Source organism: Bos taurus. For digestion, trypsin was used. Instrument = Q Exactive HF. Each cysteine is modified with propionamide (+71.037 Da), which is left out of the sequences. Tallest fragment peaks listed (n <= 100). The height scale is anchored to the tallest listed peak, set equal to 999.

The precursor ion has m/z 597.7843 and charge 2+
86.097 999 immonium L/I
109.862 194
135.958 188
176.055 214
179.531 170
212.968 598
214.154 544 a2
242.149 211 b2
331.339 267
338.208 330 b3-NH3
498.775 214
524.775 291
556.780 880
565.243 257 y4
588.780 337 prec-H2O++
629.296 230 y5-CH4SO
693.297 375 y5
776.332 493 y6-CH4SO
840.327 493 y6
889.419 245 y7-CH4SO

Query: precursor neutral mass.
1193.554 Da. Working: subtract the proton mass 1.00728 from the m/z, then multiply by 2.

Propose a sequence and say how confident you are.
{"QLIM(+15.99)QNEM(+15.99)R": "near certain"}

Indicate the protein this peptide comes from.
Plasminogen receptor with a C-terminal lysine (PLGRKT, F6Q722), residues 46 to 54.